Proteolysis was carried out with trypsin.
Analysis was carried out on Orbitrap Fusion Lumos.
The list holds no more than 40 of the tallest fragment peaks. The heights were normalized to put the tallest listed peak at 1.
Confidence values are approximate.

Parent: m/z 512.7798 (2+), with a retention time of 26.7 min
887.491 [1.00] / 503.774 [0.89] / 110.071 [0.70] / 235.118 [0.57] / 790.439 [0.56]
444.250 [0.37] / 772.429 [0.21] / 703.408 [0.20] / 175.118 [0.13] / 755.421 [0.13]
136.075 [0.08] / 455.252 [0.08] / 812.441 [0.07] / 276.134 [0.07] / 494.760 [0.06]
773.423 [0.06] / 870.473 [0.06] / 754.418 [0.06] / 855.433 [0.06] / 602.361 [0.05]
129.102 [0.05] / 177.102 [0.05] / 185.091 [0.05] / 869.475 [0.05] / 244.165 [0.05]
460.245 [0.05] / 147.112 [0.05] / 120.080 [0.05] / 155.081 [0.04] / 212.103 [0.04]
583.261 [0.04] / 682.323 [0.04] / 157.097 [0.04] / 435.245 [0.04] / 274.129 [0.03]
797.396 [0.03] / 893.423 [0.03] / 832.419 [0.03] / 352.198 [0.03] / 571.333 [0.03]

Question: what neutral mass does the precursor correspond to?
(m/z − 1.00728) × 2 = 1023.545 Da.

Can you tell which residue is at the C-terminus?
R (arginine).

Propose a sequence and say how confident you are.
{"HPSTNSLLR": "high, 99%"}

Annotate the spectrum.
{"887.491": "y(8)+", "503.774": "p-H2O++", "110.071": "H immonium", "235.118": "b(2)+", "790.439": "y(7)+", "444.250": "y(8)++", "772.429": "y(7)-H2O+", "703.408": "y(6)+", "175.118": "y(1)+", "870.473": "y(8)-NH3+", "602.361": "y(5)+", "185.091": "internal-PS", "869.475": "y(8)-H2O+", "212.103": "b(4)++", "157.097": "internal-PS-CO", "435.245": "y(8)-H2O++"}

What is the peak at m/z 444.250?
The signal at m/z 444.250 corresponds to y(8)++, namely the last 8 residues (PSTNSLLR), charge 2+.

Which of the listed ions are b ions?
b2 and b4.

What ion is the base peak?
The peak at m/z 887.491 is assigned to y(8)+, which represents the last 8 residues (PSTNSLLR), charge 1+.

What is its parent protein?
NADH dehydrogenase [ubiquinone] 1 alpha subcomplex assembly factor 4 (NDUFAF4, Q9P032), residues 33 to 41.